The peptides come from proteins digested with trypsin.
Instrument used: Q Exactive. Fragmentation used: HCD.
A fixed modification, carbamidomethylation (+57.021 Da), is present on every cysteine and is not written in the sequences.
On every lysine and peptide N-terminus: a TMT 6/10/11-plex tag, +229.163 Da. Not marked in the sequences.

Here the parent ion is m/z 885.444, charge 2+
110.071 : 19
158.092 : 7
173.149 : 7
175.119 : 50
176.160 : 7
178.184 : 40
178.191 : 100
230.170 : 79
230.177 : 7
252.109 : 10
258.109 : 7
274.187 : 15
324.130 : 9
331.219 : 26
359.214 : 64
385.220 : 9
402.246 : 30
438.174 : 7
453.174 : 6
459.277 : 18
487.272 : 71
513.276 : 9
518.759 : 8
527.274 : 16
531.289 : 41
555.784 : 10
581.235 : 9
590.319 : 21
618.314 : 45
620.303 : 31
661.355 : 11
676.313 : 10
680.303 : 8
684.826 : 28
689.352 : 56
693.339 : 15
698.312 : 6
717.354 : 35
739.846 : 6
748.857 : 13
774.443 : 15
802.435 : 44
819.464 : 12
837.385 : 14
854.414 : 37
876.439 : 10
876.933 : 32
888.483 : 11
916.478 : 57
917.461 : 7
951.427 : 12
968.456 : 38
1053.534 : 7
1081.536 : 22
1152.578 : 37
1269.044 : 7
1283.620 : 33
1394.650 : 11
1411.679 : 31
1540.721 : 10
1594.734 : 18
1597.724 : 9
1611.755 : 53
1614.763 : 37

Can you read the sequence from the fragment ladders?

Precursor m/z 885.444 at 2+ works out to 1768.873 Da neutral mass.

y ions read from the C-terminal end; the starting point is water plus a proton (19.018):
y1 175.119: +156.101 = R
y2 274.187: +99.068 = V
y3 402.246: +128.059 = Q
y4 531.289: +129.043 = E
y? 717.354: +186.065 = possibly W, or A + D, or E + G
y? 854.414: +137.060 = H
y? 968.456: +114.042 = N
y? 1081.536: +113.080 = L/I
y? 1152.578: +71.042 = A
y? 1283.620: +131.042 = M
y? 1411.679: +128.059 = Q
Beyond the last y ion, up to the whole peptide (MH+): 358.20 = E with the terminal +229.16

With a proton (1.007) as the starting point, the b ladder from the N-terminus reads:
b1 359.214: +358.207 = E with the terminal +229.16
b2 487.272: +128.058 = Q
b3 618.314: +131.042 = M
b4 689.352: +71.038 = A
b5 802.435: +113.083 = L/I
b6 916.478: +114.043 = N
b7 1053.534: +137.056 = H

From these steps alone: EQMALNH[186.065 Da]EQVR. Leu and Ile weigh the same, so both are written L.

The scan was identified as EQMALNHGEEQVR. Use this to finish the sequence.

Gap 186.065 -> GE (186.064)
Whole peptide: calculated 1768.873 Da, measured 1768.873.

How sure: confident, 99%
Peaks accounted for: 110.071 -> immonium H, 158.092 -> y1-NH3, 175.119 -> y1, 230.170 -> tag ion, 252.109 -> int(NH), 258.109 -> int(EQ), 274.187 -> y2, 324.130 -> int(HGE), 331.219 -> a1, 359.214 -> b1, 385.220 -> y3-NH3, 402.246 -> y3, 438.174 -> int(NHGE), 453.174 -> int(HGEE), 459.277 -> a2, 487.272 -> b2, 513.276 -> y4-H2O, 518.759 -> b7-NH3²⁺, 527.274 -> b7²⁺, 531.289 -> y4, 555.784 -> b8²⁺, 590.319 -> a3, 618.314 -> b3, 620.303 -> b9²⁺, 661.355 -> a4, 676.313 -> b10-NH3²⁺, 684.826 -> b10²⁺, 689.352 -> b4, 717.354 -> y6, 739.846 -> b11-H2O²⁺, 748.857 -> b11²⁺, 774.443 -> a5, 802.435 -> b5, 837.385 -> y7-NH3, 854.414 -> y7, 876.439 -> p-H2O²⁺, 876.933 -> p-NH3²⁺, 888.483 -> a6, 916.478 -> b6, 951.427 -> y8-NH3, 968.456 -> y8, 1053.534 -> b7, 1081.536 -> y9, 1152.578 -> y10, 1283.620 -> y11, 1394.650 -> y12-NH3, 1411.679 -> y12